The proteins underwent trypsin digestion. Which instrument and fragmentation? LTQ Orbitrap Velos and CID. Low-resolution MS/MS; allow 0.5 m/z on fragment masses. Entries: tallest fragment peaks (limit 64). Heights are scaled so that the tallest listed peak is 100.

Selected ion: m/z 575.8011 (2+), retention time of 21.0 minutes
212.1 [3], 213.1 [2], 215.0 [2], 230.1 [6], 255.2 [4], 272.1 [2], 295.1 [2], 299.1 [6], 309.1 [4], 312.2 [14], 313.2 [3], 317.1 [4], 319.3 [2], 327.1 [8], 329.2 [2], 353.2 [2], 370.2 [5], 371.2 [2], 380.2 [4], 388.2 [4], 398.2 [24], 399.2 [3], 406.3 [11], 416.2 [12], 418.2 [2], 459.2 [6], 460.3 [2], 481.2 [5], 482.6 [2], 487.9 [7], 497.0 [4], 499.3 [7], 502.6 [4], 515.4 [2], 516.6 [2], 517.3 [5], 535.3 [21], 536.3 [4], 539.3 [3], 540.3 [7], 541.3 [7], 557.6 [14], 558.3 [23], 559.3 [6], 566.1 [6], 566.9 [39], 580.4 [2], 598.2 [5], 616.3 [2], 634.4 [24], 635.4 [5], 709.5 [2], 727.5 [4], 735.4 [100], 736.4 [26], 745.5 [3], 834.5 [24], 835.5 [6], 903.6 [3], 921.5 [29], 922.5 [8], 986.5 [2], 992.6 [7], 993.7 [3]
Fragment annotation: b3-H2O 212.1 | b3 230.1 | b4-H2O 299.1 | b4 317.1 | y3 319.3 | b5-H2O 398.2 | y4 406.3 | b5 416.2 | b6-H2O 499.3 | y5 535.3 | y5 isotope 536.3 | precursor-H2O++ 566.9 | b7-H2O 598.2 | y6 634.4 | y6 isotope 635.4 | b8-H2O 727.5 | y7 735.4 | y7 isotope 736.4 | b8 745.5 | y8 834.5 | y8 isotope 835.5 | y9 921.5 | y9 isotope 922.5 | b11-H2O 986.5 | y10 992.6 | y10 isotope 993.7
Top hit: TGASVTVESTAK
ID confidence: 0.99
Competing matches: none found
Molecular formula: C47H83N13O20
Monoisotopic mass: 1149.5877 Da
Mass error: -0.1 ppm
Explained intensity: 68%
Cleavages seen: 8 of 11
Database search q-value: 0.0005
Neutral mass: 1149.588 Da